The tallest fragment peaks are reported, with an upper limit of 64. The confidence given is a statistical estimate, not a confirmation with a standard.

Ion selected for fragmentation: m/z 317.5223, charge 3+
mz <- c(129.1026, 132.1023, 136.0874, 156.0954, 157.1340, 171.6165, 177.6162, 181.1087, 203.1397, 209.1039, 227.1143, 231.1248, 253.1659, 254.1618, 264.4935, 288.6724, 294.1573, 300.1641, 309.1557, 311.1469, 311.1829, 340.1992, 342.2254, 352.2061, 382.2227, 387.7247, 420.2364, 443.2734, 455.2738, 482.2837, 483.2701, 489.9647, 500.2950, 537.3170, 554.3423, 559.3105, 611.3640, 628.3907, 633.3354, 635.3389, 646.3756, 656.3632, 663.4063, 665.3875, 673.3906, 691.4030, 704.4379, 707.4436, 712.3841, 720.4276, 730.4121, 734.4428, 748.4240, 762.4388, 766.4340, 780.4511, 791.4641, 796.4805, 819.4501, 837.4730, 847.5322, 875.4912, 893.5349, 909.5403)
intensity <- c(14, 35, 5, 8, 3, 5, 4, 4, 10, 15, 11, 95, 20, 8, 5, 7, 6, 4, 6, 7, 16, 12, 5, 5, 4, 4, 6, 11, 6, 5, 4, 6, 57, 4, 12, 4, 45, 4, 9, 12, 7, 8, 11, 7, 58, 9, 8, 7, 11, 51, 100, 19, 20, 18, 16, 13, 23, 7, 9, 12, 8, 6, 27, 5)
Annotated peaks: b7-H2O 730.4121, a7 720.4276, b6 611.3640, y1 132.1023, y8 893.5349, b7 748.4240, b3 311.1829, int PRATK 554.3423, y3 340.1992, y2 203.1397, int PRATKH 691.4030, b3++ 156.0954, y7 796.4805, b3-NH3 294.1573, a5 455.2738, b4 382.2227, b5 483.2701
Peptide: GPRATKHAL 99%
Molecular formula: C41H71N15O11 | Monoisotopic mass: 949.5457 Da | Mass error: -0.7 ppm | Explained intensity: 39% | Cleavages seen: 8 of 8 | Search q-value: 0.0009 | Protein: Protein mono-ADP-ribosyltransferase PARP10 (PARP10, Q53GL7) | Taxon: Homo sapiens | Neutral mass: 949.545 Da | Order not fixed by the main ion series: none

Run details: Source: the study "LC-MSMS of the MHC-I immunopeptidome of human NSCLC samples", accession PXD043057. The sample material stems from Homo sapiens. Sample details: material: lung tumor tissue; clinical group: non-small cell lung carcinoma; extract: MHC class I immunoprecipitation (W6/32), eluted peptides. No enzymatic digestion preceded the measurement of these peptides. The instrument used was orbitrap.